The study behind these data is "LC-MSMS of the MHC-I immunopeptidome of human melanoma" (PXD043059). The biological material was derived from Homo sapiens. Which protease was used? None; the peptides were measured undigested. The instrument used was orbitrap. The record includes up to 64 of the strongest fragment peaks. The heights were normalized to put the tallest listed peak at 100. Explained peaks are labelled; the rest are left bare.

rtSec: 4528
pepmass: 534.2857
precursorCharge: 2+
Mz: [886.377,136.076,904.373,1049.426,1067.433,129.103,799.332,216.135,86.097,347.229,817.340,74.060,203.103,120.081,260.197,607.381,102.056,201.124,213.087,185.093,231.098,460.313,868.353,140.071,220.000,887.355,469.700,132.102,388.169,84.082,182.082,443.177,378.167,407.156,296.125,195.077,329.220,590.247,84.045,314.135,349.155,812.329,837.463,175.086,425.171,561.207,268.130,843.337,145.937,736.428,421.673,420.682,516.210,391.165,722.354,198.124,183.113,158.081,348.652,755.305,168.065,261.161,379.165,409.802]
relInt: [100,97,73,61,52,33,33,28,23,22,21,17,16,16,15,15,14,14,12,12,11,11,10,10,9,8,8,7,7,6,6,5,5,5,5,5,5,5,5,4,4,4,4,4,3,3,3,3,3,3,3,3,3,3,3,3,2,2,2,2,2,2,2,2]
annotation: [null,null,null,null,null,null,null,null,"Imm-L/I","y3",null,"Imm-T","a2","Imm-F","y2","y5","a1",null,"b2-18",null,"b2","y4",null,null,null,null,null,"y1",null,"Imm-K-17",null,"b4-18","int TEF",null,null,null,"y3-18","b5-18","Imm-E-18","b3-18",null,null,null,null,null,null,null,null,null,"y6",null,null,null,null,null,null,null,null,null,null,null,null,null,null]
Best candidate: ETTEFLSKL
Probability correct: 0.99
PTMs: none; Chemical formula: C48H78N10O17; Monoisotopic mass: 1066.5546 Da; Precursor error: +2.1 ppm; Matched intensity: 25%; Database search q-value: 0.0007; From protein: Protein mono-ADP-ribosyltransferase PARP4 (PARP4, Q9UKK3); Residues: 422-430; Observed mass: 1066.557 Da; Residues the ladder does not order: E1-T2